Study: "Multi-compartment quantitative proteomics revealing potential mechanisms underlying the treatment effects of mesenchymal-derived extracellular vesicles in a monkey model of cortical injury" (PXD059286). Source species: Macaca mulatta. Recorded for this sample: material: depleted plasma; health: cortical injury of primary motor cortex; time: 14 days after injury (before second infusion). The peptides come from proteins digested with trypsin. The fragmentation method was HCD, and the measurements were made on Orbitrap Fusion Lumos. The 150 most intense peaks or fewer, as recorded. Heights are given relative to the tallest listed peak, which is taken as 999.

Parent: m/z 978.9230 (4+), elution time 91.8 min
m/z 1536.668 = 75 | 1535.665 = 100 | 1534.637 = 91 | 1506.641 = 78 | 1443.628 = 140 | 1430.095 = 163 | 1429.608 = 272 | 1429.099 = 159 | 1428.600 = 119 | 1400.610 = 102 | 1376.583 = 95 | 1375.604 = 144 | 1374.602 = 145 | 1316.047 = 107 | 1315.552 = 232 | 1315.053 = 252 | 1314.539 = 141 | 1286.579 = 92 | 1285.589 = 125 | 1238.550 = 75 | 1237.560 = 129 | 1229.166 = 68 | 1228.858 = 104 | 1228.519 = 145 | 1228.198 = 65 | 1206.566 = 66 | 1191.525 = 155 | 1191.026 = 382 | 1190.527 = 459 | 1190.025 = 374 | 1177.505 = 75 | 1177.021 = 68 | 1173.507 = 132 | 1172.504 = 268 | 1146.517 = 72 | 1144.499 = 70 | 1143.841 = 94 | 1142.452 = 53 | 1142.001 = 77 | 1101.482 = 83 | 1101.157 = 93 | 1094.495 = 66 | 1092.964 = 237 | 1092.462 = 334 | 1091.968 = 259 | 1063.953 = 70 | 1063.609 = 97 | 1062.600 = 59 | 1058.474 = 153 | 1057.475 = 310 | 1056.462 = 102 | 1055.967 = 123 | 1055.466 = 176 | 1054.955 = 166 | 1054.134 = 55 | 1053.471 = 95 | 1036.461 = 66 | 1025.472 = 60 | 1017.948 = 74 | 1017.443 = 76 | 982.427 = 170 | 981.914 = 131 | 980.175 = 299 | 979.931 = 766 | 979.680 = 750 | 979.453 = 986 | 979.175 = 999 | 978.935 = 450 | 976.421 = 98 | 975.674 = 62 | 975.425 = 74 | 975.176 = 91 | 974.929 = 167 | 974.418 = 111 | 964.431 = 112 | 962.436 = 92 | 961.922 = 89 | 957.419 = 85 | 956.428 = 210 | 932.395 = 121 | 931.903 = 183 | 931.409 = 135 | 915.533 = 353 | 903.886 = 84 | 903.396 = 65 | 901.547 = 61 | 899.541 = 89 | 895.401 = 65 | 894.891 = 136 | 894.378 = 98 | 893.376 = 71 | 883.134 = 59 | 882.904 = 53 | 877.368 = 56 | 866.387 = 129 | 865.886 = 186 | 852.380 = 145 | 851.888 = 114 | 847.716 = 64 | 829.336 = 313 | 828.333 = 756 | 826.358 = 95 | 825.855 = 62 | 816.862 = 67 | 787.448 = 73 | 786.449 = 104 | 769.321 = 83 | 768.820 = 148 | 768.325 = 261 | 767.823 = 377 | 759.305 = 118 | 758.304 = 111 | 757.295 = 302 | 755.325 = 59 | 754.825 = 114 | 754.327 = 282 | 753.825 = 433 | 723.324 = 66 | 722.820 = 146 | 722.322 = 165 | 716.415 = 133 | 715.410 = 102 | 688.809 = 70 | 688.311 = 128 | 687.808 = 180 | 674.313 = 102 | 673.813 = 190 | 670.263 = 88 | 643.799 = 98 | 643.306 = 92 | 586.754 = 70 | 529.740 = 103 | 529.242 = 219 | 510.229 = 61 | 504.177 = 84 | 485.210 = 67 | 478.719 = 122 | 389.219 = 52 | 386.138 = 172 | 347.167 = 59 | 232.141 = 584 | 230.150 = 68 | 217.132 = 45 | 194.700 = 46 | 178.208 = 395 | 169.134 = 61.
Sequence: C[Pyro-carbamidomethyl]LEVEGHRLC[Carbamidomethyl]HC[Carbamidomethyl]PVGYTGPFC[Carbamidomethyl]DLDTKASC[Carbamidomethyl]YDGR - 0.70
Precursor neutral mass: 3911.663 Da
Labelled peaks: internal TK at 230.150; y(2) at 232.141; y(3) at 347.167; b(3) at 386.138; y(8) 2+ at 478.719; b(4) at 485.210; internal C[Carbamidomethyl]DLD at 504.177; y(4) at 510.229; y(9) 2+ at 529.242; y(9) 2+ isotope at 529.740; y(10) 2+ at 586.754; y(11) 2+ at 643.306; y(5) at 670.263; b(11) 2+ at 687.808; b(11) 2+ isotope at 688.311; b(11) 2+ 2nd isotope at 688.809; y(6) at 757.295; y(6) isotope at 758.304; b(12)-NH3 2+ at 759.305; b(12) 2+ at 767.823; b(12) 2+ isotope at 768.325; y(7) at 828.333; y(7) isotope at 829.336; b(14) 2+ at 865.886; b(14) 2+ isotope at 866.387; y(16) 2+ at 931.409; y(16) 2+ isotope at 931.903; y(8) at 956.428; b(8) at 964.431; p-H2O 4+ at 974.418; y(17) 2+ at 981.914; b(17)-H2O 2+ at 1017.443; b(17)-H2O 2+ isotope at 1017.948; b(18) 2+ at 1054.955; y(9) at 1057.475; y(9) isotope at 1058.474; y(19) 2+ at 1091.968; y(19) 2+ isotope at 1092.462; y(19) 2+ 2nd isotope at 1092.964; b(19)-H2O 2+ at 1094.495; y(10) at 1172.504; y(10) isotope at 1173.507; b(20) 2+ at 1177.021; y(21) 2+ at 1190.025; y(21) 2+ isotope at 1190.527; y(21) 2+ 2nd isotope at 1191.026; y(21) 2+ 3rd isotope at 1191.525; b(10) at 1237.560; y(11) at 1285.589; b(22) 2+ at 1314.539; b(11) at 1374.602; b(11) isotope at 1375.604; y(12) at 1400.610; b(24) 2+ at 1428.600; b(24) 2+ isotope at 1429.099; b(24) 2+ 2nd isotope at 1429.608; a(12) at 1506.641; b(12) at 1534.637